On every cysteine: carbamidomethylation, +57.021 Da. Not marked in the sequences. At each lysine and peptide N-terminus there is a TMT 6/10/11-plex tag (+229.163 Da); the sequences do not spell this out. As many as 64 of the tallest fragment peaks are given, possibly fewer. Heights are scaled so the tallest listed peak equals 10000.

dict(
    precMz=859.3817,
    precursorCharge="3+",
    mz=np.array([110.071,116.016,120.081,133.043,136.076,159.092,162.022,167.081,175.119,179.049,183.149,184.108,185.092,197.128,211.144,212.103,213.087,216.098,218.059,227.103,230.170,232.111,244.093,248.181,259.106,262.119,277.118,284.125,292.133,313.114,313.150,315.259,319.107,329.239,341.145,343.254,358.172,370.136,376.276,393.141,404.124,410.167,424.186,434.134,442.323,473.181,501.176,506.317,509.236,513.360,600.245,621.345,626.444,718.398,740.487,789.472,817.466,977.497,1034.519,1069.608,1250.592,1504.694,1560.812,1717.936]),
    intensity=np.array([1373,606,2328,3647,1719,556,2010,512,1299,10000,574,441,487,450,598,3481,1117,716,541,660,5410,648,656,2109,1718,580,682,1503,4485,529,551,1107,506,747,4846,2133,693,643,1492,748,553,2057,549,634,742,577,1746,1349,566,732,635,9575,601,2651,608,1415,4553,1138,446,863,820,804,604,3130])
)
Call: IYDPVCGTDGNTYPNECVLC, probability 0.99
Calculated mass: 2575.1232 Da
Mass error: +0.0 ppm
Matched intensity: 59%
Backbone bonds with an ion: 10 of 19
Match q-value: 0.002
Protein: Serine protease inhibitor Kazal-type 1 (SPINK1, P00995)
Measured neutral mass: 2575.123 Da
Residues whose order the peaks leave open: T8-D9, G10-V18
Explained peaks: C(cam) immonium 133.04; Y immonium 136.08; y1 179.05; cleaved tag 230.17; y2 292.13; a1 315.26; internal CGT 319.11; internal PNE 341.15; b1 343.25; internal NEC 404.12; internal CGTD 434.13; internal PNEC 501.18; b2 506.32; internal PNECV 600.25; b3 621.35; b4 718.40; a5 789.47; b5 817.47; b6 977.50; b7 1034.52; b9 1250.59; b12-H2O 1504.69

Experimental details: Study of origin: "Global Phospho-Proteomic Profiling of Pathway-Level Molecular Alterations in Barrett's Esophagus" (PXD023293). Origin (species): Homo sapiens. Conditions of this sample: material: esophageal biopsy; multiplexed: Barrett's esophagus, paired adjacent normal and non-Barrett's control biopsies. Peptides were generated by digestion with trypsin. MS/MS acquired on Q Exactive HF-X. Where isotope peaks gave a fragment's charge, it was converted to its singly charged m/z.